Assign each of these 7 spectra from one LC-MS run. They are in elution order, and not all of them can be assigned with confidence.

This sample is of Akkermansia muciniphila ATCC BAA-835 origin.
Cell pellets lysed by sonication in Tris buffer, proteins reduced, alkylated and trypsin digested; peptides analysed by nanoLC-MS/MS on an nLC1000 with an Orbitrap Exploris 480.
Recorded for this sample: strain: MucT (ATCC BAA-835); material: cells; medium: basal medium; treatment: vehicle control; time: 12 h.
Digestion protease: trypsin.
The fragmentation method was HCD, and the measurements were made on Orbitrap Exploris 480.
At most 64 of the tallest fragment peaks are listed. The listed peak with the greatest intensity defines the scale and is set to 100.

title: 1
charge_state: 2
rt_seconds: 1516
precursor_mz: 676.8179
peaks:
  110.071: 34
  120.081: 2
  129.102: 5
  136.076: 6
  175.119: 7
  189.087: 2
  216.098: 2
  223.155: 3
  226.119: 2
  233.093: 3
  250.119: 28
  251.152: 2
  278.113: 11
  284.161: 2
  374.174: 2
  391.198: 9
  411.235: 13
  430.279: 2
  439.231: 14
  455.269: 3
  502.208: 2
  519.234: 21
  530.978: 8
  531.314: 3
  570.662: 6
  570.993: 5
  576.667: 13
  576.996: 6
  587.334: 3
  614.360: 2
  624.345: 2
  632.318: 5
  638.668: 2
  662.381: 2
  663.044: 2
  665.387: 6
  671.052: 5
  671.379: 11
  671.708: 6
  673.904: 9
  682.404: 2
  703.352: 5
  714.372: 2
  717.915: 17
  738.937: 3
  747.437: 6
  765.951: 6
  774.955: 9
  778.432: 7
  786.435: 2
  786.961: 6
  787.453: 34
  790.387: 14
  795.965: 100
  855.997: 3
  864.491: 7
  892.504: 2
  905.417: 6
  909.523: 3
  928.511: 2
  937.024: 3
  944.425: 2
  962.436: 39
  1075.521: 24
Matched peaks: 962.436 [y10], 250.119 [a2], 519.234 [y5], 790.387 [y8], 278.113 [b2], 391.198 [b3], 175.119 [y1], 136.076 [imm(Y)], 905.417 [y9], 632.318 [y6], 703.352 [y7], 502.208 [y5-NH3], 374.174 [b3-NH3], 944.425 [y10-H2O]
Peptide call: NYLGDSALPSGCR
Estimated confidence: 99%
Theoretical neutral mass: 1351.6190 Da
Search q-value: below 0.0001
Protein's organism: Akkermansia muciniphila
Stretches of unproven order: N1-Y2, P9-C12

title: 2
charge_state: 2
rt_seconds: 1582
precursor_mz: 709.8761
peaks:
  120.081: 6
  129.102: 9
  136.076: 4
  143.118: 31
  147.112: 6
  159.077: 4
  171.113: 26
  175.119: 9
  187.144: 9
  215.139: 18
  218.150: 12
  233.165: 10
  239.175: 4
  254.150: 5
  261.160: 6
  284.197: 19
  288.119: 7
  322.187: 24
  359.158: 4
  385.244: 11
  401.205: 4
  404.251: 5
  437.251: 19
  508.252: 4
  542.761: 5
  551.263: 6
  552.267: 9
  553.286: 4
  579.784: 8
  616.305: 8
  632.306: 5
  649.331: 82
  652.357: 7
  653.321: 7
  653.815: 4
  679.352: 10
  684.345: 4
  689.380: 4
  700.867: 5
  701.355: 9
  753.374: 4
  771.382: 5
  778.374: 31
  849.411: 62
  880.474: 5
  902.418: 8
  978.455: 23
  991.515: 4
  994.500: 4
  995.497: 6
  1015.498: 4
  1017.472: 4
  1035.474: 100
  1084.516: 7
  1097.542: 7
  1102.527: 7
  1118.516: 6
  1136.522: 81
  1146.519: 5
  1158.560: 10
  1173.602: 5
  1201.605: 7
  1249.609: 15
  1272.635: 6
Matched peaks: 218.150 [y2], 701.355 [p-NH3++], 129.102 [y1-H2O], 902.418 [b9], 1201.605 [b12], 1102.527 [b11], 1084.516 [b11-H2O], 652.357 [y13++], 147.112 [y1], 1272.635 [b13], 1173.602 [a12], 771.382 [b8], 404.251 [y4], 542.761 [b11-H2O++], 700.867 [p-H2O++], 1015.498 [b10], 684.345 [b7], 508.252 [b10++], 753.374 [b8-H2O]
Peptide call: DRNGAVASMLSVAK
Estimated confidence: 90%
Theoretical neutral mass: 1417.7347 Da
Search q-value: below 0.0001
Protein's organism: Akkermansia muciniphila
Stretches of unproven order: R2-A7

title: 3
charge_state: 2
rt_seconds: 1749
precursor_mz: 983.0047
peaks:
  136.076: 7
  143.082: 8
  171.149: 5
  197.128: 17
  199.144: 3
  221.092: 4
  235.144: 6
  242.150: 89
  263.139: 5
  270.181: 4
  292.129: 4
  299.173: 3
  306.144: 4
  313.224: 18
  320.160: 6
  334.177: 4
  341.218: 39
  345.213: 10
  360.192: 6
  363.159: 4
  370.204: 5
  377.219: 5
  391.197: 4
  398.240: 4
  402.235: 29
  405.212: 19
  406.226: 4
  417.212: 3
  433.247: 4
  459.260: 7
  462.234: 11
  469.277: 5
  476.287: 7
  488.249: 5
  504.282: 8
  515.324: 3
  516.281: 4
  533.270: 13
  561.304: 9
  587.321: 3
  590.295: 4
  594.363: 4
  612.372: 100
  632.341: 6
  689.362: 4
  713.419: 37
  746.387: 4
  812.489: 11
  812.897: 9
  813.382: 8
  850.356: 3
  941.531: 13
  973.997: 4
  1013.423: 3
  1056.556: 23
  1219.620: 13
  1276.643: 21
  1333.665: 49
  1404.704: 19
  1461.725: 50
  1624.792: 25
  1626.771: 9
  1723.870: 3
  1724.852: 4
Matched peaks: 612.372 [y6], 242.150 [b3], 1461.725 [y15], 1333.665 [y13], 341.218 [b4], 713.419 [y7], 402.235 [y4], 1624.792 [y16], 1056.556 [y10], 1276.643 [y12], 1404.704 [y14], 313.224 [a4], 941.531 [y9], 1219.620 [y11], 812.489 [y8], 345.213 [y3], 561.304 [b6], 812.897 [y16++], 504.282 [b5], 143.082 [b2], 476.287 [a5], 136.076 [imm(Y)], 632.341 [b7], 235.144 [internal-VY-CO], 320.160 [internal-VYG], 171.149 [internal-VV-CO], 263.139 [internal-VY], 221.092 [internal-YG], 270.181 [internal-AVV], 594.363 [y6-H2O], 746.387 [b9], 292.129 [internal-YGA], 433.247 [internal-AVVY], 973.997 [p-H2O++], 391.197 [internal-VYGA], 689.362 [b8], 199.144 [internal-VV], 515.324 [y5], 1723.870 [y17]
Peptide call: AAVVYGAGGYDEVTPLGPTK
Estimated confidence: 99%
Theoretical neutral mass: 1963.9891 Da
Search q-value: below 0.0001
Protein's organism: Akkermansia muciniphila
Stretches of unproven order: P18-K20

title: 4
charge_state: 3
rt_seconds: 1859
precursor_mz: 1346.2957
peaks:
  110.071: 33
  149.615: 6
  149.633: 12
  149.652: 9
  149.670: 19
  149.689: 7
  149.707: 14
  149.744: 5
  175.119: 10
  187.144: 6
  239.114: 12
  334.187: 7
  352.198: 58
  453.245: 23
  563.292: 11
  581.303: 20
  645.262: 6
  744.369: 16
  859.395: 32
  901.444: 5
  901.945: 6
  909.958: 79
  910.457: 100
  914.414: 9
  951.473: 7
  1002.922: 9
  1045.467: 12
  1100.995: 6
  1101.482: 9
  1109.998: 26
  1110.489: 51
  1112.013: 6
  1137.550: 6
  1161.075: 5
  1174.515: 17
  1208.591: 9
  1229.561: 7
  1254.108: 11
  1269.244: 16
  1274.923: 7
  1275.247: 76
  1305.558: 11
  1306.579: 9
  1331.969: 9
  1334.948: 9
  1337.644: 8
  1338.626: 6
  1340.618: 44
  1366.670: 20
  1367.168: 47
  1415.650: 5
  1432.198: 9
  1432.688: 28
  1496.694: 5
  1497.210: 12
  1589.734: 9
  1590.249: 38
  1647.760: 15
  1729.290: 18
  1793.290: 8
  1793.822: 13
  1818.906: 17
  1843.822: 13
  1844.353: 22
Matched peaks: 910.457 [y14++ M+1], 909.958 [y14++], 352.198 [b3], 1367.168 [y21++ M+1], 1340.618 [p-NH3+++], 110.071 [imm(H)], 859.395 [b7], 1432.688 [y22++ M+1], 1109.998 [b17++], 453.245 [b4], 581.303 [b5], 1366.670 [y21++], 1818.906 [y14], 1174.515 [b9], 744.369 [b6], 239.114 [internal-HT], 1045.467 [b8], 563.292 [b5-H2O], 1305.558 [b10], 175.119 [y1], 1589.734 [y24++], 1432.198 [y22++], 1208.591 [y9], 1101.482 [b17-NH3++], 1337.644 [y10], 1274.923 [y29+++], 951.473 [y7], 334.187 [b3-H2O], 901.945 [y14-NH3++ M+1], 1100.995 [b17-H2O++], 187.144 [a2], 1137.550 [y8], 1496.694 [y23++], 901.444 [y14-NH3++]
Peptide call: TLHTQYDWEMPEWVRMDPQQKEAWYNYHKAR
Estimated confidence: 90%
Theoretical neutral mass: 4035.8573 Da
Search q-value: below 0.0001
Protein's organism: Akkermansia muciniphila
Stretches of unproven order: T1-L2, P11-D17, P18-K21, Y25-A30

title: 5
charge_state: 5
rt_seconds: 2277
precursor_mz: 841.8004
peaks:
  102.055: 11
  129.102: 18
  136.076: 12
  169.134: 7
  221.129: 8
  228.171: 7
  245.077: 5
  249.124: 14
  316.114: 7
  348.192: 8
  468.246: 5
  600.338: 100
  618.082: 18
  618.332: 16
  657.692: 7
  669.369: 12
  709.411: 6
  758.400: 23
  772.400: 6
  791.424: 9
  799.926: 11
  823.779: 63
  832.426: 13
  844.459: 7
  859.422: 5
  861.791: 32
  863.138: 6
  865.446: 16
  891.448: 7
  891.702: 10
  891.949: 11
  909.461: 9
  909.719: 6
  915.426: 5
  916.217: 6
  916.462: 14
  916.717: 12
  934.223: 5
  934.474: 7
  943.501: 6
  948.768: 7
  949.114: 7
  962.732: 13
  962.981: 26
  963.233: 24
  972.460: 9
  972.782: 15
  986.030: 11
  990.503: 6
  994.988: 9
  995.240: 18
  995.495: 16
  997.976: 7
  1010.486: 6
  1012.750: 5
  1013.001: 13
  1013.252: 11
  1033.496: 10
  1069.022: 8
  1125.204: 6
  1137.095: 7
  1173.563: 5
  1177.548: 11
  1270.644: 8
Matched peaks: 832.426 [b7], 136.076 [imm(Y)], 669.369 [b6], 102.055 [imm(E)], 1177.548 [b10], 972.460 [y26+++], 948.768 [y25+++], 709.411 [y6], 1125.204 [y30+++]
Peptide call: RSPQSLYSEEIATMEGGHEELYNQNDAEGFIHLNGLR
Estimated confidence: 60%
Could also be: other (40%)

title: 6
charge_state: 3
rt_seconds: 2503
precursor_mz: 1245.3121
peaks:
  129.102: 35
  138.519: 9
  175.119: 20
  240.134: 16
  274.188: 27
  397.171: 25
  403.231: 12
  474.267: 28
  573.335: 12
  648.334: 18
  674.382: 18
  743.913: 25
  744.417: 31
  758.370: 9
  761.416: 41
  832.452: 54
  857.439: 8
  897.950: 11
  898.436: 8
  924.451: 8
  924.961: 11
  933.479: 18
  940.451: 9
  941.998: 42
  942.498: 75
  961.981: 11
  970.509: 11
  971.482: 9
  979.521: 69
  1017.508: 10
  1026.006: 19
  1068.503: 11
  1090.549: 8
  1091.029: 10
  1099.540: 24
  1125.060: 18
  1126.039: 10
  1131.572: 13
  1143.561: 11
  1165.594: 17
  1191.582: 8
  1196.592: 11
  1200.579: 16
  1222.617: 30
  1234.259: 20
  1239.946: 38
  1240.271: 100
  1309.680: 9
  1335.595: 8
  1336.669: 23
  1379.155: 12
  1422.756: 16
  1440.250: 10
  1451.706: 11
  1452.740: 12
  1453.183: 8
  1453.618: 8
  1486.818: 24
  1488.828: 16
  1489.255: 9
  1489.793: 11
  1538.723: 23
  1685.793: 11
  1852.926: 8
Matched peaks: 942.498 [y18++ M+1], 941.998 [y18++], 129.102 [y1-H2O], 744.417 [y14++ M+1], 743.913 [y14++], 1486.818 [y14], 933.479 [y18-NH3++], 970.509 [b9], 758.370 [b7], 857.439 [b8]
Peptide call: SGKEQDIVLNMFKFDVPPSDPGTSLVSLSDRNLK
Estimated confidence: 60%
Could also be: other (40%)

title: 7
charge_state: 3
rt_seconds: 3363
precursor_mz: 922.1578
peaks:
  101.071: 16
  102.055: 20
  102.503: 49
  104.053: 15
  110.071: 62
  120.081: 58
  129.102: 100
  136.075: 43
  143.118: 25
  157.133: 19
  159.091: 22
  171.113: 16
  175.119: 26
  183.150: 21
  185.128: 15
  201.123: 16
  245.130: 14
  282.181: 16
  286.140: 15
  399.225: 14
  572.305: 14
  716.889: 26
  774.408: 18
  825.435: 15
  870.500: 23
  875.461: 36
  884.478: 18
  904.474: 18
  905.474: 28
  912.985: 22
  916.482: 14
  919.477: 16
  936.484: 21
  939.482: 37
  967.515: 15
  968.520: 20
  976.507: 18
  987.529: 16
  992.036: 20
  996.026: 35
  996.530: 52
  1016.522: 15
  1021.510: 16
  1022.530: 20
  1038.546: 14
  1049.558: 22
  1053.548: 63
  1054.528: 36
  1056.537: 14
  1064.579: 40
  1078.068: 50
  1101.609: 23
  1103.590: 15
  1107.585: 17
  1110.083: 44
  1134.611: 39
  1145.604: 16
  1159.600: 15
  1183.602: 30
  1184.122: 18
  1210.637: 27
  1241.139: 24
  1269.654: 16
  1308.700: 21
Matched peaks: 1053.548 [y18++], 120.081 [imm(F)], 996.530 [y17++ M+1], 1110.083 [y19++], 939.482 [y16++], 875.461 [y15++], 996.026 [y17++], 1183.602 [y20++], 716.889 [y12++], 175.119 [y1], 143.118 [a2], 1241.139 [y21++], 774.408 [b7], 171.113 [b2], 987.529 [y17-NH3++], 101.071 [imm(Q)], 104.053 [imm(M)], 286.140 [internal-GID], 399.225 [b4], 916.482 [p-NH3+++]
Peptide call: LGIDFLDLQTTDNFMPPLRALFAR
Estimated confidence: 90%
Theoretical neutral mass: 2763.4418 Da
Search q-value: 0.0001
Protein's organism: Akkermansia muciniphila
Stretches of unproven order: L1-G2, T10-D12, N13-A23